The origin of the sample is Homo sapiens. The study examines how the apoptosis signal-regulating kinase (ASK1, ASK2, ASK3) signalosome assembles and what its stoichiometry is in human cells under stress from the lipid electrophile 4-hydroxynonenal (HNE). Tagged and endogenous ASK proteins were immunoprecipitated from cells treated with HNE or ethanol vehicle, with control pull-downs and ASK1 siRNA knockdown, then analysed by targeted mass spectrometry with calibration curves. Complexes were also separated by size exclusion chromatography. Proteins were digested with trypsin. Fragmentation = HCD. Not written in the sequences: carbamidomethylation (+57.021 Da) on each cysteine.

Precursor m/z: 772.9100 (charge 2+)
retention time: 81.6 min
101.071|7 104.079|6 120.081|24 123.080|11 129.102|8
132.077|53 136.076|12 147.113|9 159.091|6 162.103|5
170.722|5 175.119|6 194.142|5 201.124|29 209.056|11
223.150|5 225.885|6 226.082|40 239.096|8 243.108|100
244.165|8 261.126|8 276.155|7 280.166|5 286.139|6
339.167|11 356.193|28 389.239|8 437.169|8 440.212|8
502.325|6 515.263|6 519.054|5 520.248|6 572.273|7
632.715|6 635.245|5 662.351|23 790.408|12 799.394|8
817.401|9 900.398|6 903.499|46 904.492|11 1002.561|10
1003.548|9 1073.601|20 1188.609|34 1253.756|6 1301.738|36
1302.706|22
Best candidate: NQLDAVLQCLLEK with an M+1 precursor
Chance of being right: 0.90
Competing matches: -
Formula: C66H114N18O22S; Intensity explained: 51%; Protein: Protein lin-37 homolog (LIN37, Q96GY3); Position in protein: 20-32; Species: Homo sapiens
Fragment annotation:
101.071,immonium Q
129.102,y1-H2O+
147.113,y1+
226.082,b2-NH3+
243.108,b2+
276.155,y2+
286.139,internal DAV
339.167,b3-NH3+
356.193,b3+
389.239,y3+
502.325,y4+
515.263,internal LQCL
662.351,y5+
790.408,y6+
903.499,y7+
1002.561,y8+
1073.601,y9+
1188.609,y10+